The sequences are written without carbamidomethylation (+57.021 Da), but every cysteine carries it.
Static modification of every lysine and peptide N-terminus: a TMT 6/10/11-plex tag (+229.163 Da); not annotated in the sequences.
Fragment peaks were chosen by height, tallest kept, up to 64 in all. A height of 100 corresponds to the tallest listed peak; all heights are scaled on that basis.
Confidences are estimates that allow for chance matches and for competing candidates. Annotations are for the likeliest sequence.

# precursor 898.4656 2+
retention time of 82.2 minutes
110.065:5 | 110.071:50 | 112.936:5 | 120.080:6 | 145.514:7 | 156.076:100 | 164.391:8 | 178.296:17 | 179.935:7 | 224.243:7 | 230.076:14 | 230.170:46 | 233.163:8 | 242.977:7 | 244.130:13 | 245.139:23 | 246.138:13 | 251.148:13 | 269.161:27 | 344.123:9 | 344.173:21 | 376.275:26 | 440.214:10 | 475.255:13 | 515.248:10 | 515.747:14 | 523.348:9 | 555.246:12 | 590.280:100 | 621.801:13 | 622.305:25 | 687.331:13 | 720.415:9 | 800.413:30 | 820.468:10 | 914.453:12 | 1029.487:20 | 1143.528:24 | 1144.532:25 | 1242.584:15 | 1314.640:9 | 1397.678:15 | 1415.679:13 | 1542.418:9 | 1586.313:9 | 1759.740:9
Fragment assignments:
ion	m/z
b3	590.280
y1	156.076
imm(H)	110.071
intact tag	230.170
b5	800.413
y2	269.161
b8 13C	1144.532
b8	1143.528
b7	1029.487
b9	1242.584
internal ND	230.076
b2	475.255
y2-H2O	251.148
b4	687.331
b6	914.453
internal DPLN	440.214
Candidates, best first:
  NMDPLNDNVATLLH [99%]
Mods: only the fixed ones; Error: +1.6 ppm; Intensity explained: 60%; Cleavages seen: 10 of 13; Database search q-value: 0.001; Termini: one end was not made by the enzyme; Stretches of unproven order: N1-M2, A10-L12

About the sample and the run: The study covers Homo sapiens and Mus musculus. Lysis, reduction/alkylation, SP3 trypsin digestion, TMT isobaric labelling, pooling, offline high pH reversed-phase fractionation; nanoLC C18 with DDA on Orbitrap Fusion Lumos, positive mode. Sample details: method: TMT isobaric labelling, high pH reversed-phase fractionation, nanoLC-MS/MS DDA; fraction: fraction 10. The digesting enzyme was trypsin. Precursor fragmentation: HCD.